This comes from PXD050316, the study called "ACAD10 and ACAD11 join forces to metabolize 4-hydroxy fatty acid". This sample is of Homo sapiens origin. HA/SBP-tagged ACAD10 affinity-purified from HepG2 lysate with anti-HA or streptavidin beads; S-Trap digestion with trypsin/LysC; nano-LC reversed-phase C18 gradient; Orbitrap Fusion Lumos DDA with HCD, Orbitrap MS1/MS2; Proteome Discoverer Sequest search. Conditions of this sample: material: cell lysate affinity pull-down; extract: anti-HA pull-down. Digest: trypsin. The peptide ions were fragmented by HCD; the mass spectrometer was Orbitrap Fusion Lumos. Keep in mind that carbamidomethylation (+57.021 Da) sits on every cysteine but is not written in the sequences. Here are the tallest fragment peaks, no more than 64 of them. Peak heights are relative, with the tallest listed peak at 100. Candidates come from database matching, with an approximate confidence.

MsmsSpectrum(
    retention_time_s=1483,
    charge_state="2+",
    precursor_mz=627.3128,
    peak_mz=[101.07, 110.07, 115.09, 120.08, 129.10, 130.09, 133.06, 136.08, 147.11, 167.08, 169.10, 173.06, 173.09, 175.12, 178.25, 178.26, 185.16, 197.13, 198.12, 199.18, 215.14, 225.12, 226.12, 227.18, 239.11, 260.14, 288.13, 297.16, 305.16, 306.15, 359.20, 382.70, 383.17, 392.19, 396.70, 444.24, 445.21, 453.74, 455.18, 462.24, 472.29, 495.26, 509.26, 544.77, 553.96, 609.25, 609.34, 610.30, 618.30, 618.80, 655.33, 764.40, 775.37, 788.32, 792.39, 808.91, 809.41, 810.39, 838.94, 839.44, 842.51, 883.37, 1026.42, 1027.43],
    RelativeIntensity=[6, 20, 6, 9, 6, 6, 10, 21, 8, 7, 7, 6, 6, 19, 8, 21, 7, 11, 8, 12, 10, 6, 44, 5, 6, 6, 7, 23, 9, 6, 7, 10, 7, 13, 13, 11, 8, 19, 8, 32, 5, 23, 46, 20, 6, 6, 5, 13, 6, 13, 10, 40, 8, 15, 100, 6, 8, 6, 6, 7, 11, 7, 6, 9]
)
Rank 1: TWRPNHPQAF
How sure: confident, 99%
PTMs: none
Molecular formula: C58H80N18O14
Calculated mass: 1252.6101 Da
Intensity explained: 45%
Bonds covered: 6 of 9
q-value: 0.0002
Source protein: Thyroid transcription factor 1-associated protein 26 (CCDC59, Q9P031)
Species: Homo sapiens
Peptide ends: one end was not made by the enzyme
Order not fixed by the main ion series: T1-W2, P4-N5, P7-Q8
Fragment assignments: 462.24 = y4, 810.39 = y7, 288.13 = b2, 444.24 = b3, 655.33 = b5, 792.39 = b6, 396.70 = b6²⁺, 509.26 = b8²⁺, 544.77 = b9²⁺, 445.21 = y4-NH3, 775.37 = b6-NH3, 260.14 = a2, 764.40 = a6, 618.80 = precursor-NH3²⁺, 297.16 = internal-PQA, 101.07 = imm. Q, 110.07 = imm. H, 120.08 = imm. F